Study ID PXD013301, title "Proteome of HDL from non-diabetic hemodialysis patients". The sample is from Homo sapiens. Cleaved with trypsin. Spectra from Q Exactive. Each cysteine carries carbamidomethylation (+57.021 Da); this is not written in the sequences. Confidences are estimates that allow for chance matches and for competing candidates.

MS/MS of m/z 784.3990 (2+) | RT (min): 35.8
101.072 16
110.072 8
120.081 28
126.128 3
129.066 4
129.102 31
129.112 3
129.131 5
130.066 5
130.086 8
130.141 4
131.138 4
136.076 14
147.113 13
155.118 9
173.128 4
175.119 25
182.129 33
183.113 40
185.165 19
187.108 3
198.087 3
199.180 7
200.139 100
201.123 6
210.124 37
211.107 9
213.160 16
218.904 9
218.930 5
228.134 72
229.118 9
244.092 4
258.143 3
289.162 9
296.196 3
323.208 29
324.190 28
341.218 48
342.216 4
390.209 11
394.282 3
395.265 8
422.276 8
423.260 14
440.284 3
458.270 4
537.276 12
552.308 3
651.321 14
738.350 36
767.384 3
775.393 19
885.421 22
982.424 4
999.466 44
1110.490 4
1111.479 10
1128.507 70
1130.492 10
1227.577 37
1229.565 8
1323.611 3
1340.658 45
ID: QVLVENFSNFTNR (confidence 99%)
Chemical formula: C69H106N20O22
Precursor error: +2.8 ppm
Share of listed intensity explained: 76%
Cleavages seen: 11 of 12
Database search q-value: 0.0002
Order taken from the database: Q1-V2
Peak assignments: 175.119 [y1+ +R] | 289.162 [y2+ +N] | 390.209 [y3+ +T] | 537.276 [y4+ +F] | 651.321 [y5+ +N] | 738.350 [y6+ +S] | 885.421 [y7+ +F] | 999.466 [y8+ +N] | 1128.507 [y9+ +E] | 1227.577 [y10+ +V] | 1340.658 [y11+ +L] | 228.134 [b2+ +QV] | 341.218 [b3+ +L] | 440.284 [b4+ +V] | 1110.490 [y9-H2O+] | 1111.479 [y9-NH3+] | 210.124 [b2-H2O+] | 211.107 [b2-NH3+] | 323.208 [b3-H2O+] | 324.190 [b3-NH3+] | 422.276 [b4-H2O+] | 423.260 [b4-NH3+] | 552.308 [b5-NH3+] | 101.072 [a1+] | 200.139 [a2+] | 775.393 [p-H2O++] | 185.165 [internal VL-CO] | 201.123 [internal VE-CO] | 213.160 [internal VL] | 229.118 [internal VE] | 244.092 [internal EN] | 120.081 [immonium F] | 129.112 [immonium R]